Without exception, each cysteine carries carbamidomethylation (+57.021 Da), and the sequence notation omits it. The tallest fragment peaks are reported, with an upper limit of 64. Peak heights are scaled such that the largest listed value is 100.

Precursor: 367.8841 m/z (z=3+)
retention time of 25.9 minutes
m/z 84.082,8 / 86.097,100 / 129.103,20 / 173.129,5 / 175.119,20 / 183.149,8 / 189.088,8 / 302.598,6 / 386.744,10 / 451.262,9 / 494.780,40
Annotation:
y(1) 175.119
y(7)²⁺ 386.744
y(8)²⁺ 451.262
y(9)²⁺ 494.780
a(2) 173.129
immonium L/I 86.097
Match: ISEGATLVRR - 90%
PTMs: none
Precursor error: +0.2 ppm
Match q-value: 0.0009
Protein match: Endonuclease NucS (nucS, A0AAJ5VBD1)
Protein positions: 126-135
Precursor neutral mass: 1100.630 Da

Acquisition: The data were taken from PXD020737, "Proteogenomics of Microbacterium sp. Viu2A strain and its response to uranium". Source organism: Microbacterium sp. The protein sample was treated with trypsin for digestion. Spectrometer: Q Exactive HF.